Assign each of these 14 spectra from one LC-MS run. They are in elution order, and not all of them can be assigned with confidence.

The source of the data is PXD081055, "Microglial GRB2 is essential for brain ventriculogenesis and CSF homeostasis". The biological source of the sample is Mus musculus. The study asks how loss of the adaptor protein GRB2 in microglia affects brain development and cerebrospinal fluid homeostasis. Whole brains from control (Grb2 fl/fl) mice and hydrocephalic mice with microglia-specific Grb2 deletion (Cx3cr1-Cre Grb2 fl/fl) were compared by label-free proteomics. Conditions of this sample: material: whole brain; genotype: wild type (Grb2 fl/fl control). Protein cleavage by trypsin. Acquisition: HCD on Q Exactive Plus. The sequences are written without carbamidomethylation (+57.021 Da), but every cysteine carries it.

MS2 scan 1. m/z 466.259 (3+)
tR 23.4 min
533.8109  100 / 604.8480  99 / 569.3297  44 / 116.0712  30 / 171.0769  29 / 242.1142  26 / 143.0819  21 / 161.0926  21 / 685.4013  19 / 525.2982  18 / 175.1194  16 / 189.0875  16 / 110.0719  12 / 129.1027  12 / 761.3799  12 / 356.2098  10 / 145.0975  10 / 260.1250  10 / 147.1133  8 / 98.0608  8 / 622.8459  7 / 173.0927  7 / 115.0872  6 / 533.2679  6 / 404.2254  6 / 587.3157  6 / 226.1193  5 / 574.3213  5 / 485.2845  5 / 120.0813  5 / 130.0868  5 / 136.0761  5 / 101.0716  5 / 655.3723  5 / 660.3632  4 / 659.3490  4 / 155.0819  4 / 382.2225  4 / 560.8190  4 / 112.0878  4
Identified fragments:
m/z 175.1194: y1 +R
m/z 404.2254: y3 +TQ
m/z 685.4013: y6 +PIA
m/z 485.2845: y8^2 +QR
m/z 533.8109: y9^2 +P
m/z 569.3297: y10^2 +A
m/z 604.8480: y11^2 +A
m/z 655.3723: y12^2 +T
m/z 189.0875: b2 +ST
m/z 260.1250: b3 +A
m/z 525.2982: y9-NH3^2
m/z 560.8190: y10-NH3^2
m/z 171.0769: b2-H2O
m/z 242.1142: b3-H2O
m/z 161.0926: a2
m/z 115.0872: AA-CO internal
m/z 143.0819: AA internal
m/z 145.0975: TA-CO internal
m/z 155.0819: TA-H2O internal
m/z 173.0927: TA internal
m/z 226.1193: PQ internal
m/z 382.2225: PQR internal
m/z 101.0716: immonium Q
m/z 112.0878: immonium R-NH3
Peptide candidates:
1) STAAPQRPIATQR - 99%

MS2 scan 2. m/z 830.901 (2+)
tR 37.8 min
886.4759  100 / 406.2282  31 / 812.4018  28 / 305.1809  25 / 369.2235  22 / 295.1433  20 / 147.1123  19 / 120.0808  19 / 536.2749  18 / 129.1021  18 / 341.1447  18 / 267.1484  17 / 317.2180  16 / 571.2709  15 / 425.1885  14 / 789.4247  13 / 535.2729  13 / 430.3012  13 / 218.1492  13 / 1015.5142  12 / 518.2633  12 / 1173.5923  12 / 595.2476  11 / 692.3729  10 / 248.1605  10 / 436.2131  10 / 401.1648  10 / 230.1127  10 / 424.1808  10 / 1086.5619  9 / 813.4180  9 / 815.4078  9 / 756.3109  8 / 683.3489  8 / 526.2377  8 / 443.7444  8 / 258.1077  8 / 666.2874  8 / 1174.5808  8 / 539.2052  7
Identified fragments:
m/z 369.2235: y3 +PPR
m/z 692.3729: y6 +PPE
m/z 789.4247: y7 +P
m/z 886.4759: y8 +P
m/z 443.7444: y8^2
m/z 1015.5142: y9 +E
m/z 1086.5619: y10 +A
m/z 1173.5923: y11 +S
m/z 258.1077: b2 +QE
m/z 535.2729: y10-NH3^2
m/z 341.1447: b3-H2O
m/z 756.3109: b7-H2O
m/z 230.1127: a2
m/z 518.2633: PPPPE internal
Peptide candidates:
1) QETQSAEPPPPEPPR selected as M+1 - 99%

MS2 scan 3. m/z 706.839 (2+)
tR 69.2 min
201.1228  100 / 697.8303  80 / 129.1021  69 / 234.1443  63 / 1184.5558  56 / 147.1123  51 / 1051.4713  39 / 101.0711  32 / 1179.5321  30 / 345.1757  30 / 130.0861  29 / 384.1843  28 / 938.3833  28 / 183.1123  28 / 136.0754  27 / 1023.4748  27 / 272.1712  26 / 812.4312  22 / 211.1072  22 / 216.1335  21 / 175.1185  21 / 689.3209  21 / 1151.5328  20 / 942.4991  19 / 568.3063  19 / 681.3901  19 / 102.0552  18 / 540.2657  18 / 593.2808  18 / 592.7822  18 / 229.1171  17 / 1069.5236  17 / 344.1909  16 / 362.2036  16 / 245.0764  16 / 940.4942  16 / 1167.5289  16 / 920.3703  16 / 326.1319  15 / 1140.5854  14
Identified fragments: none made
Peptide candidates: no peptide assigned

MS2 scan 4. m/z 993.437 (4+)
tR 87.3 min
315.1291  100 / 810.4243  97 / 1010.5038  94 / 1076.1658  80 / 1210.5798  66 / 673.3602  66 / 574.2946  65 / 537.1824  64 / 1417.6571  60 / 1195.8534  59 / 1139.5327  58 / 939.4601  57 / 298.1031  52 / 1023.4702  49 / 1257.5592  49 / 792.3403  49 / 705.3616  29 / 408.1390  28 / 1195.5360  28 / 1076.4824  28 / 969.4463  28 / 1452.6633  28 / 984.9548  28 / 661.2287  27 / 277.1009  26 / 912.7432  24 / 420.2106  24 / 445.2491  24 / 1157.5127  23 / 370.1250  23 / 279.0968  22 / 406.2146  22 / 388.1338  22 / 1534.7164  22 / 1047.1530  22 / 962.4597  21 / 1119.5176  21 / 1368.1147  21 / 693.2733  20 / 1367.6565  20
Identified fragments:
m/z 445.2491: y4
m/z 574.2946: y5 +E
m/z 673.3602: y6 +V
m/z 810.4243: y7 +H
m/z 939.4601: y8 +E
m/z 1010.5038: y9 +A
m/z 1139.5327: y10 +E
m/z 1210.5798: y11 +A
m/z 1452.6633: y25^2
m/z 1195.5360: y31^3
m/z 1257.5592: y33^3 +DA
m/z 315.1291: b3 +AQD
m/z 298.1031: b3-NH3
Peptide candidates:
1) AQDADDESAYAVQYRPEAEEYTEQAEAEHVEAAQR selected as M+1 - 45%
2) AQDADDESAYAVQ[+0.9840]YRPEAEEYTEQAEAEHVEAAQR - 25%
3) AQDADDESAYAVQYRPEAEEYTEQ[+0.9840]AEAEHVEAAQR - 15%

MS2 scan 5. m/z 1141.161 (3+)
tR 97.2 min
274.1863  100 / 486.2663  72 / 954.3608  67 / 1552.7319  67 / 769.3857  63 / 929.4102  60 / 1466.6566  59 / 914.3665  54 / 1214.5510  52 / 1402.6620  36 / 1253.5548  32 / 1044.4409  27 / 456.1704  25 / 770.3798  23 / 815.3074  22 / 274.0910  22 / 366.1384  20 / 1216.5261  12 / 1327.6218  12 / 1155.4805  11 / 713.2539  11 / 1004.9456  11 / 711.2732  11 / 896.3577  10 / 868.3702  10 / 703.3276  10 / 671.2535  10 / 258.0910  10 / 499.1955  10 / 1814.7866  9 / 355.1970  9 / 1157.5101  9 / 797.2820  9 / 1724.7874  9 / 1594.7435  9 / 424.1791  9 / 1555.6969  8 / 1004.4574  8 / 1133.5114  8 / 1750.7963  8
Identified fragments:
m/z 274.1863: y2 +VR
m/z 486.2663: y4 +PD
m/z 769.3857: y7 +PGE
m/z 929.4102: y8 +C
m/z 1044.4409: y9 +D
m/z 1157.5101: y10 +L
m/z 1214.5510: y11 +G
m/z 1327.6218: y12 +L
m/z 1552.7319: y14 +PQ
m/z 1724.7874: y16 +GD
m/z 1004.4574: y19^2 +PDA
m/z 1253.5548: y24^2
m/z 815.3074: b8
m/z 914.3665: b9 +V
m/z 1155.4805: b12 +PGS
m/z 424.1791: b5-H2O
m/z 797.2820: b8-H2O
m/z 896.3577: b9-H2O
m/z 258.0910: PC internal
m/z 456.1704: PDAGD internal
m/z 499.1955: PGSPC internal
m/z 671.2535: PAEEED internal
Peptide candidates:
1) SGPAEEEDVPGSPCPDAGDPQLGLDCPGEPDVR selected as M+2 - 90%

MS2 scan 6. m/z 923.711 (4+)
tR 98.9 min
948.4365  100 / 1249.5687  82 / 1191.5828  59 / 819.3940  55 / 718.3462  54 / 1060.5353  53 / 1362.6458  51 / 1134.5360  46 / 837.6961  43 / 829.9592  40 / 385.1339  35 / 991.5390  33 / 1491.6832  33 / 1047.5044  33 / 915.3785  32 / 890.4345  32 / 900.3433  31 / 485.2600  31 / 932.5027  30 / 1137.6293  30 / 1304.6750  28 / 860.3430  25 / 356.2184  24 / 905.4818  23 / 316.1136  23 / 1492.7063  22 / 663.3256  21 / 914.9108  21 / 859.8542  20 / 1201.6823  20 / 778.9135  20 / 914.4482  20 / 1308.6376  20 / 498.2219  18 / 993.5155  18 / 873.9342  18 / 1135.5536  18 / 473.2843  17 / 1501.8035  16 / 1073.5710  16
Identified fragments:
m/z 991.5390: y10
m/z 1201.6823: y12 +PI
m/z 932.5027: y19^2
m/z 1137.6293: y23^2
m/z 905.4818: y27^3
m/z 316.1136: b3 +DEA
m/z 385.1339: b4-H2O
m/z 498.2219: b5-H2O
Peptide candidates:
1) DEASLPDCSSPQQPITVPGHSVGQPISTGSQTLVAK selected as M+3 - 60%

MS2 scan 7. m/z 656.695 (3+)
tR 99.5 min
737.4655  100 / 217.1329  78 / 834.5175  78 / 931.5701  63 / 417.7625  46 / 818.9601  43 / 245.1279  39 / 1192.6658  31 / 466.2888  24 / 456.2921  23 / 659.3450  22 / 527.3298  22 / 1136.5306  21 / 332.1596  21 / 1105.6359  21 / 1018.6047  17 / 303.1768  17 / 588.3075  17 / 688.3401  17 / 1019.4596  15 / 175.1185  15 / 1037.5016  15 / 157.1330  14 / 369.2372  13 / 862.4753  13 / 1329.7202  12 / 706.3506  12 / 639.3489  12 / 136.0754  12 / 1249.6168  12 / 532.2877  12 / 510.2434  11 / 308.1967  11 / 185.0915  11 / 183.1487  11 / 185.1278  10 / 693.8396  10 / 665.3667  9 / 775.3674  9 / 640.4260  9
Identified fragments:
m/z 175.1185: y1 +R
m/z 456.2921: y4 +PLA
m/z 527.3298: y5 +A
m/z 737.4655: y7 +PI
m/z 369.2372: y7^2
m/z 834.5175: y8 +P
m/z 417.7625: y8^2
m/z 931.5701: y9 +P
m/z 466.2888: y9^2
m/z 1018.6047: y10 +S
m/z 1105.6359: y11 +S
m/z 1192.6658: y12 +S
m/z 1329.7202: y13 +H
m/z 665.3667: y13^2
m/z 818.9601: y16^2 +PPI
m/z 862.4753: y17^2 +S
m/z 245.1279: b2 +PF
m/z 332.1596: b3 +S
m/z 639.3489: b6 +PPI
m/z 1037.5016: b10
m/z 217.1329: a2
m/z 157.1330: IA-CO internal
m/z 185.0915: SP internal
m/z 185.1278: IA internal
m/z 308.1967: PPI internal
m/z 532.2877: PPIHS internal
Peptide candidates:
1) PFSPPIHSSSPPPIAPLAR - 99%

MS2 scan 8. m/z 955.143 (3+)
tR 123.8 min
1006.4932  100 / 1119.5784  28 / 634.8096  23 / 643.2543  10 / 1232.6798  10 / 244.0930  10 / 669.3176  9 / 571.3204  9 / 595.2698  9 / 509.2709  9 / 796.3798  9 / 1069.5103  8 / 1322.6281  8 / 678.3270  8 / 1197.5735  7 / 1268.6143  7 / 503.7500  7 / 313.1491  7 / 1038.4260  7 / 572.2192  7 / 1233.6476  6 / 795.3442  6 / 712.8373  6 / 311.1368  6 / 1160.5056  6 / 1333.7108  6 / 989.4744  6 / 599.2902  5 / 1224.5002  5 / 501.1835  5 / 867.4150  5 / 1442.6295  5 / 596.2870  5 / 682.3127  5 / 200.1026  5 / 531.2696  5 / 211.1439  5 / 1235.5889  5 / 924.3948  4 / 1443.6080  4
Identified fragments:
m/z 682.3127: y6
m/z 1006.4932: y9 +PLN
m/z 503.7500: y9^2
m/z 1119.5784: y10 +L
m/z 1333.7108: y12 +TL
m/z 313.1491: b4
m/z 509.2709: b6 +PV
m/z 1069.5103: b12
m/z 1197.5735: b13 +Q
m/z 1268.6143: b14 +A
m/z 989.4744: y9-NH3
m/z 200.1026: QA internal
m/z 211.1439: LP internal
m/z 244.0930: DQ internal
Peptide candidates:
1) APGSPVSSLSADQASSSTLLPLNSGEFSR selected as M+1 - 90%

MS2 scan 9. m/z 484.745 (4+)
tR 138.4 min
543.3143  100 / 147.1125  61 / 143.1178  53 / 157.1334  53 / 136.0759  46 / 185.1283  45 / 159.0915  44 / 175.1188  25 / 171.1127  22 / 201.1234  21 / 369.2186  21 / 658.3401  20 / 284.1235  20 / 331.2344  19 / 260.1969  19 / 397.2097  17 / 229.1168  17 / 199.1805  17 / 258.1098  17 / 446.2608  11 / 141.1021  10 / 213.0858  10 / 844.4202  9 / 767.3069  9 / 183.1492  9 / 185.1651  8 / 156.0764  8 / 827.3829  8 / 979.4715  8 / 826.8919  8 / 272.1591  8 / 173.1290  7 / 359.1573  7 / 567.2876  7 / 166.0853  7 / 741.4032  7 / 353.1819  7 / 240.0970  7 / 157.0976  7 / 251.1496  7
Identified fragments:
m/z 147.1125: y1 +K
m/z 260.1969: y2 +L
m/z 331.2344: y3 +A
m/z 446.2608: y4 +D
m/z 543.3143: y5 +P
m/z 272.1591: y5^2
m/z 658.3401: y6 +D
m/z 844.4202: y7 +W
m/z 826.8919: y15^2
m/z 185.1283: b2 +IA
m/z 979.4715: b10
m/z 157.1334: a2
m/z 143.1178: AV-CO internal
m/z 157.0976: VG internal
m/z 171.1127: AV internal
m/z 201.1234: DL-CO internal
m/z 213.0858: DP internal
m/z 229.1168: DL internal
m/z 284.1235: PDA internal
m/z 397.2097: PDAL internal
m/z 159.0915: immonium W
Peptide candidates:
1) IAVGSDSDLVIWDPDALK plus a sodium ion in place of a proton (+21.982 Da), site not determined - 90%

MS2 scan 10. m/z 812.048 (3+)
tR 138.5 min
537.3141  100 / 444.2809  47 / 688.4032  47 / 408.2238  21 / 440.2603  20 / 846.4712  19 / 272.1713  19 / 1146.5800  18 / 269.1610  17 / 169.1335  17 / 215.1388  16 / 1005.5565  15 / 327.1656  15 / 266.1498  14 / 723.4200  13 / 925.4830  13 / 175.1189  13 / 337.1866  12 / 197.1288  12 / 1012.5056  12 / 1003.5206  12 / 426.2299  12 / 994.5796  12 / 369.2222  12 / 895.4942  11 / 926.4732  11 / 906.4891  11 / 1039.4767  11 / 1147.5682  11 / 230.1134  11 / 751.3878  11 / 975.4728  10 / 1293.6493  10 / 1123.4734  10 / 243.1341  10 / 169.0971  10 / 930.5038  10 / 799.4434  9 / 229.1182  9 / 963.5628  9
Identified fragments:
m/z 444.2809: y4
m/z 688.4032: y6 +PF
m/z 930.5038: y8 +NQ
m/z 1146.5800: y10 +SE
m/z 1293.6493: y11 +F
Peptide candidates:
1) QSLYEEENFFSENQPFPSLK selected as M+1 - 90%

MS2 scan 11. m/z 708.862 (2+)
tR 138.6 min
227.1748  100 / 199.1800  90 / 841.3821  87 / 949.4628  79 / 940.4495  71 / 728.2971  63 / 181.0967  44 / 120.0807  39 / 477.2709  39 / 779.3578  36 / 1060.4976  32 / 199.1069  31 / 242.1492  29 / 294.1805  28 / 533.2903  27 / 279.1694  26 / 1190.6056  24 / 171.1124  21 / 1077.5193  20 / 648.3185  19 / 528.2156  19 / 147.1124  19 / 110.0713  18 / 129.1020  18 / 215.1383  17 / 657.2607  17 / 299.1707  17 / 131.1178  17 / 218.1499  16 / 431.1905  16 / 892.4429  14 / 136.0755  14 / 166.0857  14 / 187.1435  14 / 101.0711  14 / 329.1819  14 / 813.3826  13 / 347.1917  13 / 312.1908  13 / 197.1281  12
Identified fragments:
m/z 166.0857: y1 +F
m/z 279.1694: y2 +L
m/z 477.2709: y4 +PT
m/z 528.2156: b5
m/z 657.2607: b6 +E
m/z 728.2971: b7 +A
m/z 841.3821: b8 +I
m/z 940.4495: b9 +V
m/z 813.3826: a8
m/z 294.1805: PTL-H2O internal
m/z 312.1908: PTL internal
m/z 110.0713: immonium H
m/z 120.0807: immonium F
Peptide candidates:
1) FDHGAEAIVPTLF - 99%

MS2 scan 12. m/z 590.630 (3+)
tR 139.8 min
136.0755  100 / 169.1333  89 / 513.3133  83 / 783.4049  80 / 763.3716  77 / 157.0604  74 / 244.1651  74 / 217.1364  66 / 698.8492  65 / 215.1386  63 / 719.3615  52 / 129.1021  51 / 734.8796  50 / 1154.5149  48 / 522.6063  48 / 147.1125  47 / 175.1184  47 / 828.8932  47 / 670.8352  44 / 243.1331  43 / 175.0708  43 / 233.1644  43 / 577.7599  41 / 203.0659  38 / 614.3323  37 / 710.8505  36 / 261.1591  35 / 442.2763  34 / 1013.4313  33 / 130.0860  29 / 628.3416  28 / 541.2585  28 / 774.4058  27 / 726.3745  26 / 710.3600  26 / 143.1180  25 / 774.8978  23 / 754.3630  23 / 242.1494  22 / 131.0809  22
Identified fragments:
m/z 147.1125: y1 +K
m/z 244.1651: y2 +P
m/z 614.3323: y6
m/z 1154.5149: y10
m/z 577.7599: y10^2
m/z 828.8932: y14^2
m/z 243.1331: b2 +LE
m/z 129.1021: y1-H2O
m/z 130.0860: y1-NH3
m/z 215.1386: a2
m/z 136.0755: immonium Y
Peptide candidates:
1) LELFLPEEYPMAAPK and a sodium ion in place of a proton (+21.982 Da), position not fixed by the fragments - 40%

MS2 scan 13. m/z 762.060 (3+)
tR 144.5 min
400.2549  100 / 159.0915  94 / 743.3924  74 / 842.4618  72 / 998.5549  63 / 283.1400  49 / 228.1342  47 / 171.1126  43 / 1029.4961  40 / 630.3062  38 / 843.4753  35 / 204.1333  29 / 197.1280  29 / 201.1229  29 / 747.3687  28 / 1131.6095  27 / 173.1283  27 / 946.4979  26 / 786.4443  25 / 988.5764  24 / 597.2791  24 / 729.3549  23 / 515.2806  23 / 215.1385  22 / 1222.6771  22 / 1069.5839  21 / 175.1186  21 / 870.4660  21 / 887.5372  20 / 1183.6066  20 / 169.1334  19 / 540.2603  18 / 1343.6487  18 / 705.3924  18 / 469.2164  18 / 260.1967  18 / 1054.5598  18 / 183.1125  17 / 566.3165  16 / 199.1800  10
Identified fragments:
m/z 204.1333: y2 +GK
m/z 400.2549: y4 +PV
m/z 515.2806: y5 +D
m/z 630.3062: y6 +D
m/z 743.3924: y7 +L
m/z 842.4618: y8 +V
m/z 998.5549: y10 +GV
m/z 1069.5839: y11 +A
m/z 171.1126: b2 +LG
m/z 747.3687: b7
m/z 1029.4961: b10 +PGQ
m/z 1343.6487: b13 +WAG
m/z 729.3549: b7-H2O
m/z 169.1334: PV-CO internal
m/z 197.1280: PV internal
m/z 228.1342: AGV internal
m/z 283.1400: PGQ internal
m/z 469.2164: PGQW internal
m/z 597.2791: PGQWAG internal
m/z 159.0915: immonium W
Peptide candidates:
1) LGETQFAPGQWAGVVLDDPVGK - 99%

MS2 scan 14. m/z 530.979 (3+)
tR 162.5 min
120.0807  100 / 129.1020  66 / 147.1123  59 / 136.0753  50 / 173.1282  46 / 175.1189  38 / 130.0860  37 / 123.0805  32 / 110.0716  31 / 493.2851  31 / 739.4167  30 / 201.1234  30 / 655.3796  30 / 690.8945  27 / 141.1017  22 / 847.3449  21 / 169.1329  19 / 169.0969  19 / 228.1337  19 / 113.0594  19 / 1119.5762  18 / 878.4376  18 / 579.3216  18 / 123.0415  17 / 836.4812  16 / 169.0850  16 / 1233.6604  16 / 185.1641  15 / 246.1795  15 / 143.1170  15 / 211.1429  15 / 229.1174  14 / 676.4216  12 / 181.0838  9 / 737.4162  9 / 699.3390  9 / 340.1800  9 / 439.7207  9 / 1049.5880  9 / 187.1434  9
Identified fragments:
m/z 147.1123: y1 +K
m/z 246.1795: y2 +V
m/z 737.4162: y7
m/z 836.4812: y8 +V
m/z 1049.5880: y10 +NV
m/z 655.3796: y12^2 +FL
m/z 690.8945: y13^2 +A
m/z 739.4167: y14^2 +P
m/z 493.2851: y14^3
m/z 211.1429: b2 +IP
m/z 129.1020: y1-H2O
m/z 130.0860: y1-NH3
m/z 120.0807: immonium F
Peptide candidates:
1) IPAFLNVVDIAGLVK with a sodium ion in place of a proton (+21.982 Da) (unlocalised) - 90%